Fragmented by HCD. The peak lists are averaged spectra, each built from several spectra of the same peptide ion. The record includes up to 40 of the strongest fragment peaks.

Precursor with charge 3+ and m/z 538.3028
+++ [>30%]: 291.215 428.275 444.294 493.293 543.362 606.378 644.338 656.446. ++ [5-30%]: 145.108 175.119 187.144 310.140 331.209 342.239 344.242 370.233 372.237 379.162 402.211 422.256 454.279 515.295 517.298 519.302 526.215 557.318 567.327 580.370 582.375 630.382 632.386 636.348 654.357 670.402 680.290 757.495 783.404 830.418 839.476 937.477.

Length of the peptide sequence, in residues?
Residue count: 10.

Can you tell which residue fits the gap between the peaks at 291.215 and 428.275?
A difference of 137.060 is observed; it matches histidine (H), residue mass 137.059.

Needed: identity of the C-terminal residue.
Lysine [K].

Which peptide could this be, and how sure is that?
1. [iTRAQ4plex]-EQIEWLIEHK[iTRAQ4plex]	0.99

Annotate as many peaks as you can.
m/z 291.215: y1 +K[iTRAQ4plex]
m/z 428.275: y2 +H
m/z 557.318: y3 +E
m/z 670.402: y4 +I
m/z 402.211: b2 +[iTRAQ4plex]-EQ
m/z 515.295: b3 +I
m/z 644.338: b4 +E
m/z 830.418: b5 +W
m/z 145.108: intact tag

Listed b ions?
b2, b3, b4 and b5.

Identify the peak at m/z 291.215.
m/z 291.215 is y1: the last residue (K), charge 1+.

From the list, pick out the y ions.
y1, y2, y3 and y4.